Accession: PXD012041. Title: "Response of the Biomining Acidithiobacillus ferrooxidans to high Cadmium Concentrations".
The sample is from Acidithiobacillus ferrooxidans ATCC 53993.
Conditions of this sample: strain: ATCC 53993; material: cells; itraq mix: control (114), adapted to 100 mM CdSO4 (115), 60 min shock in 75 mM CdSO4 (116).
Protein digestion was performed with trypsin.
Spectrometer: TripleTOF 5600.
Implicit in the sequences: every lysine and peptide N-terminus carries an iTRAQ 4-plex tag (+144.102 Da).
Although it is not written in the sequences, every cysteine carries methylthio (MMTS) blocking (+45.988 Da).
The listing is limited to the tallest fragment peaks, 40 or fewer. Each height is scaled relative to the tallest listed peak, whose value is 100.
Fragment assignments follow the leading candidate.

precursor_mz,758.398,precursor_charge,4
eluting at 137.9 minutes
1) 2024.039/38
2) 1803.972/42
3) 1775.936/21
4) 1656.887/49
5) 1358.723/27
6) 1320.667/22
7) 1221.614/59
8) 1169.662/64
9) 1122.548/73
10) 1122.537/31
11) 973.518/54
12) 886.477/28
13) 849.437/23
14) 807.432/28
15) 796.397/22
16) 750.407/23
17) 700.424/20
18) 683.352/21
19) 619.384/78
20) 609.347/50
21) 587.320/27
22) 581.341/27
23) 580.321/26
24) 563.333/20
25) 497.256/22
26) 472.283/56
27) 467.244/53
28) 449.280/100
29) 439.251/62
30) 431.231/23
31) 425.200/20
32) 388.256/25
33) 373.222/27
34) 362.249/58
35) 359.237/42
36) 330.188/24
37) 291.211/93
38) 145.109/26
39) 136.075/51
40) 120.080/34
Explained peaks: 291.211 (y_1), 362.249 (y_2), 449.280 (y_3), 619.384 (y_5), 807.432 (y_7), 330.188 (b_2), 467.244 (b_3), 580.321 (b_4), 796.397 (b_6), 1656.887 (b_13), 1803.972 (b_14), 2024.039 (b_16), 849.437 (b_7-H2O), 439.251 (a_3), 120.080 (immonium F), 136.075 (immonium Y), 145.109 (whole tag)
Best hit: ANHLESAYIRPLFFYGAEGMGLSAK
Conf.: 90%
PTMs: only the fixed ones | Formula: C134[13C]6H212N34[15N]2O37S | Bond coverage: 12 of 24 | Protein match: Branched-chain-amino-acid aminotransferase (ilvE, B7J566) | Organism: Acidithiobacillus ferrooxidans | Measured neutral mass: 3029.563 Da | Order taken from the database: A1-N2, E5-S6, A7-F13, Y15-G16, A17-E18, G19-M20, G21-L22